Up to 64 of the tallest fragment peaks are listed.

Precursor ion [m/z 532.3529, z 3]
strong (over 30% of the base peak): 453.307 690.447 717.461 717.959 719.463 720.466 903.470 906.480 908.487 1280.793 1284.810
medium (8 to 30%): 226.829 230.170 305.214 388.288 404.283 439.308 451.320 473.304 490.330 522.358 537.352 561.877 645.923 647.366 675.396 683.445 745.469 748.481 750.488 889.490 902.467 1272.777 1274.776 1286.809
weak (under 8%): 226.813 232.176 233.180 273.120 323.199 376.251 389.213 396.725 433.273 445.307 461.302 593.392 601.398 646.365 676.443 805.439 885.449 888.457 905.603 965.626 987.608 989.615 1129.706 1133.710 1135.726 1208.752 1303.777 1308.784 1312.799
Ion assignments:
451.320	y1 +K[TMTpro]
522.358	y2 +A
593.392	y3 +A
690.447	y4 +P
561.877	y5²⁺ +K[TMTpro]
473.304	b2 +[TMTpro]-PA
905.603	b3 +K[TMTpro]
453.307	b3²⁺
537.352	b5²⁺ +PA
445.307	a2
305.214	whole tag
First choice: [TMTpro]-PAK[TMTpro]PAAK[TMTpro]
Probability correct: 80%
Observed mass: 1594.037 Da

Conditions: The peptides come from proteins digested with trypsin. Data were collected on Orbitrap Fusion Lumos.